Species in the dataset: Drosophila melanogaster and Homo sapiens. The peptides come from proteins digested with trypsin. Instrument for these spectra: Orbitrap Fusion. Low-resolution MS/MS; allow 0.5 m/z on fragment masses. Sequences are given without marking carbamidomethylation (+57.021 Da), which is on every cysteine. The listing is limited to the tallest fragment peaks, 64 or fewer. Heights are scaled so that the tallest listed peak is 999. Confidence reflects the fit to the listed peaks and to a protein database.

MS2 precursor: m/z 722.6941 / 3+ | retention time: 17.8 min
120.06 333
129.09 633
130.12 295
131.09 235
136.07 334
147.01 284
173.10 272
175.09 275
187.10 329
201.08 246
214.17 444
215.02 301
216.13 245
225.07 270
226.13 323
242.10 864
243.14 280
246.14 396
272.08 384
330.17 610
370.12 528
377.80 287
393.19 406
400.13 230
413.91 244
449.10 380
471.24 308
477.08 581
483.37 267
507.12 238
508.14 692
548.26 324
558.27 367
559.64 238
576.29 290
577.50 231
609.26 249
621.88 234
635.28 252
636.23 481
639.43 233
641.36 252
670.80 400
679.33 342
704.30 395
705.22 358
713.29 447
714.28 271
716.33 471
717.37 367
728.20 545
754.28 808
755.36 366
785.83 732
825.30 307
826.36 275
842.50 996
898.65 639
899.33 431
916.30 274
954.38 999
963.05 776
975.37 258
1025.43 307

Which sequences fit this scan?
IQQILDDADEAEAPKEQPR [99%]

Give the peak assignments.
y8 at 954.38 | y15²⁺ at 842.50 | b2 at 242.10 | y6 at 754.28 | y17²⁺ at 963.05 | y14²⁺ at 785.83 | y13²⁺ at 728.20 | b3 at 370.12 | a2 at 214.17 | y16²⁺ at 899.33 | y12²⁺ at 670.80 | y2 at 272.08 | y7 at 825.30 | y9 at 1025.43 | y6²⁺ at 377.80 | y1 at 175.09 | b2-NH3 at 225.07 | y11²⁺ at 635.28 | y3²⁺ at 201.08 | b9²⁺ at 507.12 | y3 at 400.13

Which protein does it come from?
Insulator binding factor 1, isoform A (Ibf1, Q9VHG5, Drosophila melanogaster), residues 101 to 119.

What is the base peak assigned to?
For m/z 954.38, the assignment is y8: the last 8 residues (EAPKEQPR), charge 1+.

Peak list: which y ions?
y1, y2, y3, y6, y7, y8, y9, y11, y12, y13, y14, y15, y16 and y17.